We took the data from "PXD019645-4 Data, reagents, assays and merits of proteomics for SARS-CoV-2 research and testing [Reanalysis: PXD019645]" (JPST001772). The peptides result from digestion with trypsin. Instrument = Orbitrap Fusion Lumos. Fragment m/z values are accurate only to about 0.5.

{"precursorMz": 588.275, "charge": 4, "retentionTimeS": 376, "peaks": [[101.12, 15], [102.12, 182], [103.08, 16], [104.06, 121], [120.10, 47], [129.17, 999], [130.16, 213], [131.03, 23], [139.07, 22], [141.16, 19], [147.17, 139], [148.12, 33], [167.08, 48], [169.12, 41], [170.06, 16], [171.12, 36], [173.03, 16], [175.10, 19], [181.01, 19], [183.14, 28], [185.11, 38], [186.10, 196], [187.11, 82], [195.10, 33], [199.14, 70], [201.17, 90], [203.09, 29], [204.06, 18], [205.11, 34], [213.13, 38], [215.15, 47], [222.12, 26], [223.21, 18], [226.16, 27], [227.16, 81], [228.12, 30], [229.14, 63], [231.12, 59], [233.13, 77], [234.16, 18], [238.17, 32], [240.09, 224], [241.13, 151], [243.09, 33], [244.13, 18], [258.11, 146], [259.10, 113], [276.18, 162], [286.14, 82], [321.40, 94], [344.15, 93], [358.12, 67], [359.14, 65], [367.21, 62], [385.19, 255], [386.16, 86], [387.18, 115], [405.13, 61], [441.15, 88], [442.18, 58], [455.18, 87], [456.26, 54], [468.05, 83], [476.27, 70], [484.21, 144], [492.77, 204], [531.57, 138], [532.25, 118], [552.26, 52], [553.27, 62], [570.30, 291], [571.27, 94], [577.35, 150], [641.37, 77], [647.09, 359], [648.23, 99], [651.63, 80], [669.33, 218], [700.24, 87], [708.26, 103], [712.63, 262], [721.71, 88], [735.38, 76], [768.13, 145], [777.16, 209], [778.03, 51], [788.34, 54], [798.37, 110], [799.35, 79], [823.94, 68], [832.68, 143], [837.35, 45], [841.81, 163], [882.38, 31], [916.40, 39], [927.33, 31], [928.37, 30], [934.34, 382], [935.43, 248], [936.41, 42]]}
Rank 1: GKPTGEVEEMTEKPEMTAEEK
Chance of being right: 99%
Other contenders: none found
Chemical formula: C97H160N24O39S2
Theoretical neutral mass: 2349.0716 Da
Explained intensity: 49%
Bonds covered: 15 of 20
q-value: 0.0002
Assignments: 129.17 y1-H2O; 934.34 y8; 647.09 y11++; 570.30 b6; 712.63 y12++; 935.43 y8 iso1; 669.33 b7; 777.16 y13++; 186.10 b2; 276.18 y2; 577.35 y5; 258.11 y2-H2O; 147.17 y1; 104.06 Imm-M; 387.18 y3-H2O; 798.37 b8; 708.26 y6; 571.27 b6 iso1; 441.15 b5; 476.27 y4; 367.21 b4-NH3; 553.27 b6-NH3; 405.13 y3; 552.26 b6-H2O; 837.35 y7; 169.12 b2-NH3; 916.40 y8-H2O; 203.09 y3++